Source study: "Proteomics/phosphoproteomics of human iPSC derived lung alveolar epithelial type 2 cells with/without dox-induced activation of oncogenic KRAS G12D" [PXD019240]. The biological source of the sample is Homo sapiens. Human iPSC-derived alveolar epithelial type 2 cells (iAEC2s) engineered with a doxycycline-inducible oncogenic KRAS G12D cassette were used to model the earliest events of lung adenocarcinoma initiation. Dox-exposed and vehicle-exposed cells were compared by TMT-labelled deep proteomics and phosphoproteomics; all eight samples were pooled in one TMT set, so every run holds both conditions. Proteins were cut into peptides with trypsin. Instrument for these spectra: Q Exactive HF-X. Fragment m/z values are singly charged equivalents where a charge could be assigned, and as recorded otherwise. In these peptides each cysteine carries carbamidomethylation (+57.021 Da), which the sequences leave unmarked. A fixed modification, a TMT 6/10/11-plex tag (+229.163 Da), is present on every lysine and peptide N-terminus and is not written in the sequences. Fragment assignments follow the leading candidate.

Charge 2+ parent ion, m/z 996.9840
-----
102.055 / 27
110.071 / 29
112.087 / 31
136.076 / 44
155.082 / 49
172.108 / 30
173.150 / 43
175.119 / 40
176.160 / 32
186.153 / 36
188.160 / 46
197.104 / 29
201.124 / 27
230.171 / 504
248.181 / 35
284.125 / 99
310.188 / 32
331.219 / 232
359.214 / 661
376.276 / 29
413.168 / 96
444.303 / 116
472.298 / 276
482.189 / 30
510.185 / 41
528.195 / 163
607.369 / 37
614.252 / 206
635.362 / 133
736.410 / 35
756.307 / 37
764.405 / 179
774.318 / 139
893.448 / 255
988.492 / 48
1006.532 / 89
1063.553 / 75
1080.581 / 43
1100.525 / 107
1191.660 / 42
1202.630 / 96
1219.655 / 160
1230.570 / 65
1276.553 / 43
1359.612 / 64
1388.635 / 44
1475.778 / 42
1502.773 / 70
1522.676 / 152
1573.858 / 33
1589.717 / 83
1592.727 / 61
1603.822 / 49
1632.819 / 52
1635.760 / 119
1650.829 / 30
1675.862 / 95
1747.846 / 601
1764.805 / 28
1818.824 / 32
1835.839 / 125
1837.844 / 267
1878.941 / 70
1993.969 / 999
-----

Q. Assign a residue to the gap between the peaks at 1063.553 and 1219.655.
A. It works out to 156.102, which fits arginine (R) (residue mass 156.101).

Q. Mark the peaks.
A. {"b1": 359.214, "whole tag": 230.171, "b2": 472.298, "b5": 893.448, "a1": 331.219, "b4": 764.405, "int. PGEED": 528.195, "b8": 1219.655, "y7": 774.318, "b3": 635.362, "a2": 444.303, "y10": 1100.525, "int. PGE": 284.125, "int. PGEE": 413.168, "b8-NH3": 1202.630, "b6": 1006.532, "b7": 1063.553, "b11": 1502.773, "immonium Y": 136.076, "a8": 1191.660, "y7-H2O": 756.307, "a3": 607.369, "a4": 736.410, "immonium R-NH3": 112.087, "immonium E": 102.055}

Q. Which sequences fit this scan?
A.
* EIYEELGRPGEEDLD - very strong

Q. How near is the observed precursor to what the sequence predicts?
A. The expected m/z is 996.9836, making the error +0.4 ppm.